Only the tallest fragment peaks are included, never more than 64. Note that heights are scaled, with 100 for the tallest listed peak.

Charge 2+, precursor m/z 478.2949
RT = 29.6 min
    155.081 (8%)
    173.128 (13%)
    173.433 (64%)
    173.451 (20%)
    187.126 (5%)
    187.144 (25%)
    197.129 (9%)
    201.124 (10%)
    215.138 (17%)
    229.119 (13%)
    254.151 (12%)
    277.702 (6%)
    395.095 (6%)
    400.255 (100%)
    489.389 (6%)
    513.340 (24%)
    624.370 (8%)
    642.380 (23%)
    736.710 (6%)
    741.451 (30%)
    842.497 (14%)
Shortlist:
  LTVELPGVK (prob. 99%)
Molecular formula: C44H78N10O13
Monoisotopic mass: 954.5750 Da
Precursor mass error: +0.3 ppm
Backbone bonds with an ion: 5 of 8
Source protein: Nitrite and sulfite reductase subunit (CD630_17960, Q187A4)
Position in protein: 63-71
Protein's organism: Clostridioides difficile
Residues whose order the peaks leave open: P6-K9
Fragment annotation: 155.081 [internal-PG]; 173.128 [internal-TV-CO]; 187.144 [a2]; 197.129 [b2-H2O]; 201.124 [internal-TV]; 215.138 [b2]; 229.119 [internal-VE]; 254.151 [internal-PGV]; 400.255 [y4]; 513.340 [y5]; 624.370 [y6-H2O]; 642.380 [y6]; 741.451 [y7]; 842.497 [y8]

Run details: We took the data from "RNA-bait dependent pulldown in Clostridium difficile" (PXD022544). The origin of the sample is Clostridioides difficile 630. Conditions of this sample: strain: 630; material: cell lysate; extract: RNA-bait pull-down eluate (streptavidin beads). Enzymatic digestion was performed using trypsin. Instrument and fragmentation method: Orbitrap Fusion, HCD.